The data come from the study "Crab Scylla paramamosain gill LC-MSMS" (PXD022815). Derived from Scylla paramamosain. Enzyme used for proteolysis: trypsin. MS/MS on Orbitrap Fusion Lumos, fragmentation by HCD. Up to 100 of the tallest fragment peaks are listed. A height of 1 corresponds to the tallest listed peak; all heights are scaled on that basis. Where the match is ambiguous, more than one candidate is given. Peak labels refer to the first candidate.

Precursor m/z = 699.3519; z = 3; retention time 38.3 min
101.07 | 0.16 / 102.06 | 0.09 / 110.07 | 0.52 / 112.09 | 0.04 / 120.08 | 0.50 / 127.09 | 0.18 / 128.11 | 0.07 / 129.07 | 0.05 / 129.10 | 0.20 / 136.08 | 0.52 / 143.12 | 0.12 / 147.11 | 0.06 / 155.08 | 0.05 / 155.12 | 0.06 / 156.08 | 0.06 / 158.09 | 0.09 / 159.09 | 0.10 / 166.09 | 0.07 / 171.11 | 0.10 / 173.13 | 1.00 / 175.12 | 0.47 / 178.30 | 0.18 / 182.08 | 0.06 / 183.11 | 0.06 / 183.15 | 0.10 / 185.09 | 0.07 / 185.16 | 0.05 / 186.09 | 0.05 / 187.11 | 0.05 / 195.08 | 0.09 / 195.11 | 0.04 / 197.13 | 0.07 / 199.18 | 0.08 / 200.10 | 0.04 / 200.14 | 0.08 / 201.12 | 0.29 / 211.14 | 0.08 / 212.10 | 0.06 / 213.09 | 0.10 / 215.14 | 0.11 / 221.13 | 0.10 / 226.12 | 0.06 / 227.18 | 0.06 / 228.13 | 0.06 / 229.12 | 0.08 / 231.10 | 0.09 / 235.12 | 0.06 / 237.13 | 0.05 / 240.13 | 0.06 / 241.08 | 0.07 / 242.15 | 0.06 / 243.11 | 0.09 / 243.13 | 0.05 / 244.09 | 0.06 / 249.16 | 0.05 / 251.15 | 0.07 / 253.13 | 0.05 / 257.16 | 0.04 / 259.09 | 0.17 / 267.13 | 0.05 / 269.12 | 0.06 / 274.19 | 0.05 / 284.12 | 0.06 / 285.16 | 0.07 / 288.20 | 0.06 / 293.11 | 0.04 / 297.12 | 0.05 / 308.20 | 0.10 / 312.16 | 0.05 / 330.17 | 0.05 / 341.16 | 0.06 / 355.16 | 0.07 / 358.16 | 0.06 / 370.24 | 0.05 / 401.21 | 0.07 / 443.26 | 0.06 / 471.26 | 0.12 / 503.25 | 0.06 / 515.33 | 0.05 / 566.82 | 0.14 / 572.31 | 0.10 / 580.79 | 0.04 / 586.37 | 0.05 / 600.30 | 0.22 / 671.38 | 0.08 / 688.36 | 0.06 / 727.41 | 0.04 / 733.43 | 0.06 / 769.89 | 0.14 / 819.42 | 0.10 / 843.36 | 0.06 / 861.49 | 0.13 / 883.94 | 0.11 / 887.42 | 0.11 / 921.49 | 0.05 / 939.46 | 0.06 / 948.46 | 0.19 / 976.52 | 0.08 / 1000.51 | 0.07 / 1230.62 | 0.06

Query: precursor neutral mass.
2095.034 Da = 3 × (m/z − 1.00728).

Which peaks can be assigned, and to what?
173.13 a2
136.08 imm. Y
120.08 imm. F
175.12 y1
201.12 b2
948.46 y15++
259.09 internal EE
101.07 imm. Q
769.89 y12++
566.82 y9++
861.49 y7
883.94 y14++
819.42 y13++
231.10 internal EE-CO
102.06 imm. E
158.09 y1-NH3
229.12 internal VE
976.52 y8
241.08 internal EE-H2O
733.43 y6
1230.62 y10-NH3
242.15 internal QL
183.11 b2-H2O
358.16 internal VEE
688.36 y11++
939.46 y15-H2O++
244.09 internal QD
515.33 y4
586.37 y5
330.17 b3
274.19 y2
312.16 b3-H2O
370.24 y3-NH3
257.16 y2-NH3
200.10 internal AQ
112.09 imm. R-NH3

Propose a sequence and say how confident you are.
{"TVEEVYQDRDQFAQLVR": 0.99}

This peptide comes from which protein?
Band 7 domain-containing protein (O3P69_015469, A0AAW0T799), residues 135 to 151 (other genes whose proteins hold it: 1).